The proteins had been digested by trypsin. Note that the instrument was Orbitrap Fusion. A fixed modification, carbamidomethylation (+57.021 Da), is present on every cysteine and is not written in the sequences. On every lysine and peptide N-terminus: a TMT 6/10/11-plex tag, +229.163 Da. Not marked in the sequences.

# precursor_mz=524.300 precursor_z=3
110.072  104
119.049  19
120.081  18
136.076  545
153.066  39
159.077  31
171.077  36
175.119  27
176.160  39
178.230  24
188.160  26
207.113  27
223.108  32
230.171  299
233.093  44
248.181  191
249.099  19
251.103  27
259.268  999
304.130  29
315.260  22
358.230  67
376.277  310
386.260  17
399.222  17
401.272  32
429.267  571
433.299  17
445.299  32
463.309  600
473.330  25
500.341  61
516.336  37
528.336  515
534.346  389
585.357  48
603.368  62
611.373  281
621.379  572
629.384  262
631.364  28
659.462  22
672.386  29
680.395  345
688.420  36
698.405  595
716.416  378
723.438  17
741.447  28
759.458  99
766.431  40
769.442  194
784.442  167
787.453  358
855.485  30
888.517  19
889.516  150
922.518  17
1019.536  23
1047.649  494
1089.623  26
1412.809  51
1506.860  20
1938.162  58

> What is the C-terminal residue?
Lysine (K)

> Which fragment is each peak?
mz,ion
136.076,imm. Y
159.077,internal SA
223.108,internal YS-CO
230.171,cleaved tag
233.093,internal YS-H2O
251.103,internal YS
358.230,b2
376.277,y1
401.272,a3
429.267,b3
445.299,y2-H2O
463.309,y2
500.341,a4
516.336,y3-H2O
528.336,b4
534.346,y3
603.368,y4-H2O
611.373,b5-H2O
621.379,y4
629.384,b5
688.420,a6
698.405,b6-H2O
716.416,b6
759.458,a7
766.431,y5-H2O
769.442,b7-H2O
784.442,y5
787.453,b7
855.485,y6
1019.536,b9-H2O

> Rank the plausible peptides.
1. GAAVTSAYSASK | 0.99

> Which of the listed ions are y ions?
y1, y2, y3, y4, y5 and y6.